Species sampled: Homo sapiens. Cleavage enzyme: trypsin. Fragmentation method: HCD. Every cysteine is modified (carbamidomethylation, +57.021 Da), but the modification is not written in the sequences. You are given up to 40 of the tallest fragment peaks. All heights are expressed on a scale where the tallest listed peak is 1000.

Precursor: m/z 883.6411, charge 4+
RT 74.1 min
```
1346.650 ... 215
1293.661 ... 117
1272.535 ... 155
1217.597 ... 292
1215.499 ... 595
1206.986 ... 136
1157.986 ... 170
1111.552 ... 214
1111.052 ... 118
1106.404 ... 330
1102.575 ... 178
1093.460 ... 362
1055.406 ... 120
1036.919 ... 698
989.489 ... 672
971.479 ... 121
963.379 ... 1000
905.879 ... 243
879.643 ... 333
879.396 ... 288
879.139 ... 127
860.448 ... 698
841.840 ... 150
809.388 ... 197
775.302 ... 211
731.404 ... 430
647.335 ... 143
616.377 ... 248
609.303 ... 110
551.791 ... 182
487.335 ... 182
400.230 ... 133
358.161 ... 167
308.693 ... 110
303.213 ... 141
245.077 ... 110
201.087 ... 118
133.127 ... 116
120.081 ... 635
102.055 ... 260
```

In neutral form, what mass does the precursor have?
3530.535 Da, the result of (m/z minus 1.00728) times 4.

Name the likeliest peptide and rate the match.
ERENMDTDDERQYQDFLEDLEEDEAIRK
Reliability: 0.99

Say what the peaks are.
a1 at 102.06, F immonium at 120.08, EA internal at 201.09, DE internal at 245.08, y2 at 303.21, y5^2 at 308.69, LED internal at 358.16, y4 at 487.34, y9^2 at 551.79, y10^2 at 609.30, y5 at 616.38, y6 at 731.40, b6 at 775.30, y19^3 at 809.39, b13^2 at 841.84, y7 at 860.45, precursor-18^4 at 879.14, precursor-17^4 at 879.40, precursor-17^4 13C at 879.64, b14^2 at 905.88, b15^2 at 963.38, y8-18 at 971.48, y8 at 989.49, b16^2 at 1036.92, b17^2 at 1093.46, y9 at 1102.58, b9 at 1106.40, b18^2 at 1157.99, b19-17^2 at 1206.99, b19^2 at 1215.50, y10 at 1217.60, y11 at 1346.65

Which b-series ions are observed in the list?
b6, b9, b13, b14, b15, b16, b17, b18 and b19.

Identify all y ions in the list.
y2, y4, y5, y6, y7, y8, y9, y10, y11 and y19.

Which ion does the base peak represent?
The m/z 963.379 peak is b15^2, meaning the first 15 residues (ERENMDTDDERQYQD), charge 2+.

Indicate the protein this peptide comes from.
60S ribosomal export protein NMD3 (NMD3, Q96D46), residues 427 to 454.